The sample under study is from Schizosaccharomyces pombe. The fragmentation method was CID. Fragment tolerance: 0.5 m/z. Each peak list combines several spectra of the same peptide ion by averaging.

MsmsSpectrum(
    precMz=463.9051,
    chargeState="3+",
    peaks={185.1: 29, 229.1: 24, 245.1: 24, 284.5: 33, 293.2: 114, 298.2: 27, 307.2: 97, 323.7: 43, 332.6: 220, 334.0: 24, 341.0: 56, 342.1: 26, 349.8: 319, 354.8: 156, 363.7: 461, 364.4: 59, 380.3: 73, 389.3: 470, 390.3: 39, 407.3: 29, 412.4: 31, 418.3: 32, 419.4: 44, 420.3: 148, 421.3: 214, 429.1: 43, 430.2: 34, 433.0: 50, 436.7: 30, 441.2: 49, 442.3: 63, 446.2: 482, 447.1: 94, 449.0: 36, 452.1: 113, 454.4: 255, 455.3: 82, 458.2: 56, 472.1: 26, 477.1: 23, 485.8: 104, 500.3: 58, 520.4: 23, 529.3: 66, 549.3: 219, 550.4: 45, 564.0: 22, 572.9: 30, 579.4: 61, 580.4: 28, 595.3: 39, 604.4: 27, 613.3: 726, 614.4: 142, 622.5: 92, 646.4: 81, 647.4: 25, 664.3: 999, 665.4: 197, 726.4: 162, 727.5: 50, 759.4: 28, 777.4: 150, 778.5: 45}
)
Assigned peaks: [(307.2, "b(6)^2+"), (332.6, "y(6)^2+"), (354.8, "b(7)-H2O^2+"), (363.7, "b(7)^2+"), (389.3, "y(7)^2+"), (420.3, "y(4)"), (421.3, "b(8)^2+"), (429.1, "b(4)"), (446.2, "y(8)^2+"), (485.8, "b(9)^2+"), (500.3, "b(5)"), (529.3, "b(10)^2+"), (549.3, "y(5)"), (550.4, "y(5) M+1"), (572.9, "b(11)^2+"), (595.3, "b(6)-H2O"), (613.3, "b(6)"), (614.4, "b(6) M+1"), (622.5, "b(12)^2+"), (664.3, "y(6)"), (665.4, "y(6) M+1"), (726.4, "b(7)"), (727.5, "b(7) M+1"), (777.4, "y(7)"), (778.5, "y(7) M+1")]
Proposed sequence: FHGSALLDESSVK (prob. 99%)
Explained intensity: 71% | Backbone bonds with an ion: 9 of 12 | From protein: Fatty acid synthase subunit beta (fas1, Q9UUG0) | Location: 143-155 | Residues the ladder does not order: F1-S4